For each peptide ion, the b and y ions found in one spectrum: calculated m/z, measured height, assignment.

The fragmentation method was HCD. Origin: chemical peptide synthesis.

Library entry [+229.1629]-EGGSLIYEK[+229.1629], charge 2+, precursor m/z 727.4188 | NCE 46
359.213 31 b1
376.276 34 y1
416.234 14 b2
473.256 28 b3
505.318 15 y2
560.288 100 b4
668.382 18 y3
673.372 55 b5
781.466 6 y4
786.456 18 b6
949.519 4 b7
1078.562 2 b8

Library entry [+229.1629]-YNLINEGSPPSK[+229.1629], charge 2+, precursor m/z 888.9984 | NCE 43
376.276 24 y1
393.234 41 b1
463.308 11 y2
507.276 100 b2
560.361 41 y3
620.361 56 b3
657.413 94 y4
733.445 23 b4
744.445 7 y5
801.467 9 y6
847.488 15 b5
930.509 4 y7
976.530 8 b6
1033.552 6 b7
1044.552 4 y8
1120.584 5 b8
1157.636 1 y9

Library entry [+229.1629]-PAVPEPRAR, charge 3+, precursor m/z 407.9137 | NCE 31
175.119 14 y1
246.156 3 y2
250.159 100 y4^2
363.206 6 y6^2
398.260 19 b2
412.741 1 y7^2
488.793 2 b7^2
497.328 24 b3
499.310 5 y4
524.311 1 b8^2
723.424 21 b5
725.405 9 y6

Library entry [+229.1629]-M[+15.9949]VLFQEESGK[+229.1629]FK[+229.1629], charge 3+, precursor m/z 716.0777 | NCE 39
376.276 96 y1
377.206 43 b1
440.805 14 y3^2
469.315 41 y4^2
476.274 29 b2
512.831 100 y5^2
523.344 74 y2
577.353 60 y6^2
589.358 29 b3
641.874 36 y7^2
705.903 43 y8^2
736.427 13 b4
779.438 79 y9^2
835.980 58 y10^2
880.602 8 y3
885.514 48 y11^2
937.624 14 y4
1024.656 24 y5
1153.698 16 y6
1282.741 18 y7
1410.799 8 y8
1770.020 10 y11

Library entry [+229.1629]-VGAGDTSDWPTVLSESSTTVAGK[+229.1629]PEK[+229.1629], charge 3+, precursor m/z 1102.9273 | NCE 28
329.239 22 b1
376.276 26 y1
457.297 14 b3
508.829 24 y5^2
544.347 25 y6^2
593.882 11 y7^2
602.371 100 y3
629.346 53 b5
644.405 12 y8^2
694.929 16 y9^2
730.393 9 b6
738.445 11 y10^2
781.961 21 y11^2
846.483 15 y12^2
889.999 28 y13^2
932.452 85 b8
946.541 16 y14^2
959.629 9 y4
1016.650 43 y5
1087.688 57 y6
1095.125 39 y17^2
1118.532 67 b9
1186.756 14 y7
1188.165 87 y18^2
1339.718 55 y21^2
1353.205 73 b23^2
1415.700 16 b12
1489.772 16 y25^2
1528.785 11 b13
1562.915 13 y11

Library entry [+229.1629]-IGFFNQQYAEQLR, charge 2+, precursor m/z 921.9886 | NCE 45
175.119 85 y1
288.203 14 y2
343.254 62 b1
400.276 78 b2
416.262 28 y3
545.304 8 y4
547.344 100 b3
616.341 11 y5
694.413 41 b4
779.405 10 y6
808.456 35 b5
907.463 4 y7
936.514 16 b6
1035.522 3 y8
1064.573 8 b7
1149.565 4 y9
1227.636 1 b8
1296.633 2 y10
1500.723 2 y12

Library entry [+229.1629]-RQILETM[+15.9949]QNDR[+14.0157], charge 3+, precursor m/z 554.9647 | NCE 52
189.135 100 y1
193.639 24 b1^2
257.669 43 b2^2
304.162 9 y2
314.211 24 b3^2
370.753 21 b4^2
386.271 38 b1
418.204 11 y3
435.274 19 b5^2
485.798 5 b6^2
514.330 9 b2
546.263 11 y4
627.414 9 b3
740.498 6 b4
869.541 4 b5

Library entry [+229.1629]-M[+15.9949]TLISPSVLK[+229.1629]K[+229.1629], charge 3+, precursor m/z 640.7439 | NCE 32
367.270 19 y2^2
376.276 40 y1
377.206 28 b1
423.812 34 y3^2
473.347 17 y4^2
478.253 11 b2
565.389 87 y6^2
591.337 23 b3
608.905 81 y7^2
665.447 50 y8^2
704.421 22 b4
721.989 100 y9^2
733.534 16 y2
772.513 48 y10^2
791.453 11 b5
846.618 9 y3
1032.718 5 y5
1129.771 12 y6
1216.803 8 y7
1544.949 4 b10

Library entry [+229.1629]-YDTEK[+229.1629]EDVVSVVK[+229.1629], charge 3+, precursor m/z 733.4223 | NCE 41
376.276 45 y1
393.234 10 b1
475.344 29 y2
508.260 33 b2
548.308 4 b5^2
574.413 10 y3
609.308 6 b3
612.829 8 b6^2
661.445 31 y4
670.343 100 b7^2
719.877 18 b8^2
730.958 4 y9^2
738.351 12 b4
760.513 14 y5
769.411 14 b9^2
812.927 13 b10^2
846.003 7 y11^2
859.581 17 y6
862.461 3 b11^2
903.517 5 y12^2
911.996 1 b12^2
974.608 6 y7
1095.609 1 b5
1103.651 4 y8
1339.678 7 b7
1438.747 2 b8

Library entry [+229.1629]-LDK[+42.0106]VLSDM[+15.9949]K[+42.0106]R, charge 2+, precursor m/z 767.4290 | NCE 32
175.119 37 y1
343.254 37 b1
345.224 9 y2
420.773 2 b5^2
458.281 100 b2
464.289 2 b6^2
492.260 42 y3
607.287 2 y4
628.387 39 b3
694.319 9 y5
727.455 53 b4
807.403 10 y6
840.539 31 b5
906.471 7 y7
927.571 11 b6
1042.598 60 b7
1076.577 15 y8
1189.634 4 b8
1191.604 9 y9
1359.739 4 b9

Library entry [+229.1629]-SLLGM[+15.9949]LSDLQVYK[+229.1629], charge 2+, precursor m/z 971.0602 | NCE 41
317.202 92 b1
376.276 73 y1
430.286 100 b2
539.339 83 y2
541.308 2 y7^2
543.370 57 b3
600.392 62 b4
638.407 38 y3
747.427 12 b5
766.466 19 y4
860.511 3 b6
879.550 31 y5
947.543 1 b7
994.577 14 y6
1062.570 9 b8
1081.609 16 y7
1175.654 2 b9
1194.693 8 y8
1303.713 2 b10

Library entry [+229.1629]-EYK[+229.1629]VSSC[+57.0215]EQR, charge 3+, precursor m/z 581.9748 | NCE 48
175.119 100 y1
303.178 95 y2
359.213 55 b1
432.220 8 y3
440.271 49 b3^2
489.805 23 b4^2
522.276 27 b2
533.321 29 b5^2
576.837 16 b6^2
656.852 9 b7^2
679.283 12 y5
766.315 24 y6
785.403 8 b9^2
865.383 18 y7

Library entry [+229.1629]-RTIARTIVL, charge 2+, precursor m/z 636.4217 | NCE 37
132.102 6 y1
231.170 39 y2
344.254 67 y3
386.271 50 b1
393.266 39 y7^2
414.274 56 b5^2
464.798 22 b6^2
521.340 61 b7^2
570.874 100 b8^2
600.403 6 b3
671.440 6 b4
672.440 17 y6
785.524 28 y7
886.572 78 y8